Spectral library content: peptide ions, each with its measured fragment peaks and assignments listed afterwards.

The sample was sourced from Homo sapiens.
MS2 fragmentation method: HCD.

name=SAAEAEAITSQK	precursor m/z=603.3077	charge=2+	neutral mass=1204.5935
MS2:
129.103 [22] (y1-18)
131.082 [61] (a2)
142.123 [6]
147.114 [15] (y1)
155.082 [7]
159.077 [83] (b2)
173.094 [29] (AE-28 internal)
185.093 [23]
187.145 [15] (IT-28 internal)
197.129 [18] (IT-18 internal)
201.088 [59] (AE internal)
212.104 [8] (b3-18)
215.140 [15] (IT internal)
230.114 [30] (b3)
251.152 [22]
258.147 [14] (y2-17)
272.125 [37] (AAE internal)
275.173 [7] (y2)
296.199 [6]
319.173 [13]
341.148 [19] (b4-18)
346.226 [46]
362.206 [38] (y3)
383.158 [8]
391.238 [17]
463.254 [75] (y4)
490.280 [21]
576.337 [36] (y5)
630.830 [17]
647.378 [61] (y6)
691.333 [7]
758.408 [7] (y7-18)
776.419 [56] (y7)
820.378 [13]
847.456 [100] (y8)
891.416 [31]
942.484 [7]
976.506 [26] (y9)
990.486 [14]
1047.534 [28] (y10)
$$$$
Estimated confidence: 0.99

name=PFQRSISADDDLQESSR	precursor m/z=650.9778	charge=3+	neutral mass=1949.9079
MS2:
125.964 [2]
127.140 [2]
129.102 [8]
132.617 [2]
143.117 [4]
158.092 [3] (y1-17)
175.119 [5] (y1)
180.738 [3]
186.124 [4]
187.143 [100]
197.126 [2]
215.138 [28]
243.133 [3]
256.128 [5]
262.150 [4] (y2)
294.640 [5] (y5-18^2+)
327.165 [7]
349.182 [26] (y3)
359.027 [12]
398.202 [4]
417.116 [4]
429.088 [5]
460.212 [5] (y4-18)
478.224 [37] (y4)
588.264 [4] (y5-18)
589.259 [7] (y5-17)
606.281 [41] (y5)
719.364 [23] (y6)
834.385 [5] (y7)
949.423 [6] (y8)
1018.411 [6]
1222.521 [13] (y11)
1762.289 [5]
$$$$
Estimated confidence: 0.90

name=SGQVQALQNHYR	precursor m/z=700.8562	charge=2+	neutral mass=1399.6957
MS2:
110.072 [5] (immonium H)
112.135 [6]
129.102 [11]
135.856 [6]
136.076 [12] (immonium Y)
145.061 [12] (b2)
151.334 [7]
162.087 [11]
172.839 [7]
175.119 [19] (y1)
193.119 [17]
218.197 [7]
273.119 [95] (b3)
338.181 [14] (y2)
344.192 [17] (a4)
368.196 [11]
372.189 [16] (b4)
506.750 [12] (y8-17^2+)
564.798 [12] (y9^2+)
717.342 [46] (y5)
718.356 [14]
792.415 [12]
830.428 [24] (y6)
901.463 [100] (y7)
1029.517 [72] (y8)
1128.595 [22] (y9)
$$$$
Estimated confidence: 0.99